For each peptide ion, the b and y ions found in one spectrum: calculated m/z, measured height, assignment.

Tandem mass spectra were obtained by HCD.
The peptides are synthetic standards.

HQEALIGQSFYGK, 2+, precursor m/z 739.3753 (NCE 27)
m_z=147.113, ab=18, annotation=y1
m_z=204.134, ab=43, annotation=y2
m_z=266.125, ab=85, annotation=b2
m_z=367.198, ab=33, annotation=y3
m_z=395.167, ab=20, annotation=b3
m_z=439.230, ab=4, annotation=b8^2
m_z=466.204, ab=22, annotation=b4
m_z=514.266, ab=14, annotation=y4
m_z=579.289, ab=42, annotation=b5
m_z=601.298, ab=22, annotation=y5
m_z=670.846, ab=16, annotation=y12^2
m_z=692.373, ab=42, annotation=b6
m_z=729.357, ab=9, annotation=y6
m_z=749.394, ab=8, annotation=b7
m_z=786.378, ab=82, annotation=y7
m_z=877.453, ab=17, annotation=b8
m_z=899.462, ab=46, annotation=y8
m_z=964.485, ab=17, annotation=b9
m_z=1012.546, ab=26, annotation=y9
m_z=1083.583, ab=39, annotation=y10
m_z=1111.553, ab=20, annotation=b10
m_z=1212.626, ab=100, annotation=y11
m_z=1274.616, ab=21, annotation=b11
m_z=1331.638, ab=11, annotation=b12
m_z=1340.684, ab=47, annotation=y12

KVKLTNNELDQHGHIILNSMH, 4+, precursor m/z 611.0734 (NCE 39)
m_z=156.077, ab=100, annotation=y1
m_z=228.171, ab=5, annotation=b2
m_z=287.117, ab=9, annotation=y2
m_z=356.266, ab=1, annotation=b3
m_z=374.149, ab=6, annotation=y3
m_z=469.350, ab=1, annotation=b4
m_z=482.755, ab=1, annotation=y8^2
m_z=488.192, ab=6, annotation=y4
m_z=538.950, ab=2, annotation=b14^3
m_z=570.397, ab=2, annotation=b5
m_z=579.795, ab=3, annotation=y10^2
m_z=601.276, ab=10, annotation=y5
m_z=684.440, ab=1, annotation=b6
m_z=701.338, ab=2, annotation=y12^2
m_z=714.360, ab=6, annotation=y6
m_z=739.392, ab=2, annotation=b13^2
m_z=757.880, ab=2, annotation=y13^2
m_z=807.921, ab=4, annotation=b14^2
m_z=827.444, ab=2, annotation=y7
m_z=864.463, ab=2, annotation=b15^2
m_z=927.526, ab=1, annotation=b8
m_z=964.503, ab=2, annotation=y8
m_z=1021.525, ab=3, annotation=y9
m_z=1158.584, ab=1, annotation=y10

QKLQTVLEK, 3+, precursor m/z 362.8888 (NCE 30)
m_z=147.113, ab=86, annotation=y1
m_z=195.123, ab=2, annotation=y3^2
m_z=244.658, ab=1, annotation=y4^2
m_z=276.155, ab=54, annotation=y2
m_z=295.181, ab=1, annotation=y5^2
m_z=370.245, ab=23, annotation=b3
m_z=389.239, ab=100, annotation=y3
m_z=479.800, ab=2, annotation=y8^2
m_z=488.308, ab=33, annotation=y4
m_z=498.303, ab=2, annotation=b4
m_z=589.356, ab=26, annotation=y5
m_z=599.351, ab=3, annotation=b5
m_z=717.414, ab=7, annotation=y6
m_z=830.498, ab=6, annotation=y7

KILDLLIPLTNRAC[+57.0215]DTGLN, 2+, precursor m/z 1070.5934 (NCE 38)
m_z=133.061, ab=5, annotation=y1
m_z=242.186, ab=16, annotation=b2
m_z=246.145, ab=2, annotation=y2
m_z=355.270, ab=38, annotation=b3
m_z=470.297, ab=45, annotation=b4
m_z=583.381, ab=43, annotation=b5
m_z=696.465, ab=43, annotation=b6
m_z=809.549, ab=9, annotation=b7
m_z=906.410, ab=5, annotation=y8
m_z=906.602, ab=2, annotation=b8
m_z=1020.453, ab=5, annotation=y9
m_z=1121.500, ab=6, annotation=y10
m_z=1234.584, ab=3, annotation=y11
m_z=1331.637, ab=100, annotation=y12
m_z=1444.721, ab=10, annotation=y13
m_z=1557.805, ab=3, annotation=y14

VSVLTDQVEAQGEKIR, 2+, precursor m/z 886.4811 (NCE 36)
m_z=175.119, ab=19, annotation=y1
m_z=187.108, ab=44, annotation=b2
m_z=286.176, ab=15, annotation=b3
m_z=602.362, ab=21, annotation=y5
m_z=801.458, ab=66, annotation=y7
m_z=930.500, ab=100, annotation=y8
m_z=1029.569, ab=82, annotation=y9
m_z=1157.627, ab=57, annotation=y10
m_z=1272.654, ab=73, annotation=y11
m_z=1373.702, ab=61, annotation=y12

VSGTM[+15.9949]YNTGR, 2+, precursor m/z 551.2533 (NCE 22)
m_z=175.119, ab=2, annotation=y1
m_z=187.108, ab=31, annotation=b2
m_z=232.140, ab=6, annotation=y2
m_z=244.129, ab=2, annotation=b3
m_z=333.188, ab=9, annotation=y3
m_z=345.177, ab=9, annotation=b4
m_z=379.169, ab=11, annotation=y6^2
m_z=429.692, ab=13, annotation=y7^2
m_z=447.231, ab=17, annotation=y4
m_z=458.203, ab=55, annotation=y8^2
m_z=492.212, ab=9, annotation=b5
m_z=501.719, ab=100, annotation=y9^2
m_z=610.294, ab=32, annotation=y5
m_z=655.276, ab=4, annotation=b6
m_z=757.330, ab=28, annotation=y6
m_z=769.319, ab=2, annotation=b7
m_z=858.377, ab=8, annotation=y7
m_z=870.366, ab=1, annotation=b8
m_z=915.399, ab=55, annotation=y8
m_z=1002.431, ab=24, annotation=y9

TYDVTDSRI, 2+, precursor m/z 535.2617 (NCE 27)
m_z=132.102, ab=1, annotation=y1
m_z=265.118, ab=21, annotation=b2
m_z=288.203, ab=1, annotation=y2
m_z=296.158, ab=1, annotation=y5^2
m_z=345.693, ab=1, annotation=y6^2
m_z=375.235, ab=16, annotation=y3
m_z=380.145, ab=30, annotation=b3
m_z=403.206, ab=1, annotation=y7^2
m_z=469.714, ab=1, annotation=b8^2
m_z=479.214, ab=3, annotation=b4
m_z=484.738, ab=2, annotation=y8^2
m_z=490.262, ab=8, annotation=y4
m_z=580.261, ab=1, annotation=b5
m_z=591.310, ab=40, annotation=y5
m_z=690.378, ab=24, annotation=y6
m_z=695.288, ab=1, annotation=b6
m_z=805.405, ab=100, annotation=y7
m_z=938.421, ab=1, annotation=b8
m_z=968.468, ab=3, annotation=y8

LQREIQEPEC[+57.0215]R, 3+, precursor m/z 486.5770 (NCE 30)
m_z=175.119, ab=4, annotation=y1
m_z=242.150, ab=6, annotation=b2
m_z=264.150, ab=5, annotation=b4^2
m_z=281.126, ab=42, annotation=y4^2
m_z=320.692, ab=5, annotation=b5^2
m_z=335.150, ab=14, annotation=y2
m_z=384.722, ab=15, annotation=b6^2
m_z=398.251, ab=2, annotation=b3
m_z=409.677, ab=1, annotation=y6^2
m_z=449.243, ab=8, annotation=b7^2
m_z=464.192, ab=9, annotation=y3
m_z=527.294, ab=15, annotation=b4
m_z=561.245, ab=100, annotation=y4
m_z=608.791, ab=13, annotation=y9^2
m_z=640.378, ab=20, annotation=b5
m_z=672.820, ab=16, annotation=y10^2
m_z=690.288, ab=23, annotation=y5
m_z=768.436, ab=14, annotation=b6
m_z=818.346, ab=5, annotation=y6
m_z=897.479, ab=11, annotation=b7

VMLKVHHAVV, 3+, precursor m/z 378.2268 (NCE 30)
m_z=118.086, ab=100, annotation=y1
m_z=217.155, ab=18, annotation=y2
m_z=231.116, ab=60, annotation=b2
m_z=344.200, ab=16, annotation=b3
m_z=395.240, ab=65, annotation=y7^2
m_z=423.244, ab=58, annotation=b7^2
m_z=425.251, ab=32, annotation=y4
m_z=451.782, ab=26, annotation=y8^2
m_z=458.763, ab=84, annotation=b8^2
m_z=472.295, ab=9, annotation=b4
m_z=508.297, ab=7, annotation=b9^2
m_z=517.302, ab=32, annotation=y9^2
m_z=562.310, ab=22, annotation=y5
m_z=571.364, ab=6, annotation=b5
m_z=661.378, ab=22, annotation=y6
m_z=708.423, ab=44, annotation=b6
m_z=789.473, ab=31, annotation=y7
m_z=845.481, ab=4, annotation=b7
m_z=902.557, ab=7, annotation=y8
m_z=916.519, ab=8, annotation=b8